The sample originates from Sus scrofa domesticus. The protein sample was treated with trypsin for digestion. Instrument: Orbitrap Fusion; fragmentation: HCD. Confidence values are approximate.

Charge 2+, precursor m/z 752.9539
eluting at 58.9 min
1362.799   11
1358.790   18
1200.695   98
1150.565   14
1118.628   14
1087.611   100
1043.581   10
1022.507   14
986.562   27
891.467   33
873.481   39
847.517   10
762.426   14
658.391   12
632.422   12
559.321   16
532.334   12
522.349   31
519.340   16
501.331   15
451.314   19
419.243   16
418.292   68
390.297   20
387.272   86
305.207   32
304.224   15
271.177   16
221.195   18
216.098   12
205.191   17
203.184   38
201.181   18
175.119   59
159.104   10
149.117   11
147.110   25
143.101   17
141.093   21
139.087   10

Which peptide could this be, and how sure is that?
1. [+304.2054]-ITLSQVGDVLR (0.99)

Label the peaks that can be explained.
175.12  y1 +R
387.27  y3 +VL
559.32  y5 +GD
658.39  y6 +V
873.48  y8 +SQ
986.56  y9 +L
1087.61  y10 +T
418.29  b1 +[+304.2054]-I
519.34  b2 +T
632.42  b3 +L
847.52  b5 +SQ
1118.63  b8 +VGD
271.18  y2-NH3
501.33  b2-H2O
1200.70  b9-NH3
390.30  a1
216.10  internal SQ
Another precursor seems to contribute: [+304.2054]-NLTEEMAGLDENIAK[+304.2054] (3+), giving b4 762.43, b5 891.47, b6 1022.51, b8 1150.57